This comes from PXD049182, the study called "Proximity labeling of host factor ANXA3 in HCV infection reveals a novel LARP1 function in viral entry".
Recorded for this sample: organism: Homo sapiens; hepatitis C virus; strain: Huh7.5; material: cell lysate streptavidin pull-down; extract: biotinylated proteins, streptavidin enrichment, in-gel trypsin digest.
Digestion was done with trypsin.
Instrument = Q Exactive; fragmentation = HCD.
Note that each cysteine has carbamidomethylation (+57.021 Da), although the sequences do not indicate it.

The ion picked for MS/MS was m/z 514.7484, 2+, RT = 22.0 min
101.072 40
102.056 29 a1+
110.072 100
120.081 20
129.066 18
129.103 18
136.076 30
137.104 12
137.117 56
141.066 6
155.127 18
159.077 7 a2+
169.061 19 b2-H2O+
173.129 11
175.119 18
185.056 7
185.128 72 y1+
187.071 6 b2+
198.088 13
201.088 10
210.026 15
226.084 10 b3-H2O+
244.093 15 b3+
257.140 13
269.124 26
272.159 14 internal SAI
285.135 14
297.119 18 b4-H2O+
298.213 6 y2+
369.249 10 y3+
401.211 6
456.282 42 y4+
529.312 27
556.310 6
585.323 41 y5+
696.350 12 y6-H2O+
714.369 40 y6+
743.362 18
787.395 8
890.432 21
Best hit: EGGAEESAIR[Label:13C(6)15N(4)] [high, 99%]
Modified residues: a heavy SILAC label on R10
Elemental formula: C34[13C]6H67N9[15N]4O18
Error: +1.2 ppm
Intensity explained: 39%
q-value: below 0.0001
Observed mass: 1027.482 Da
Residues whose order the peaks leave open: E1-G2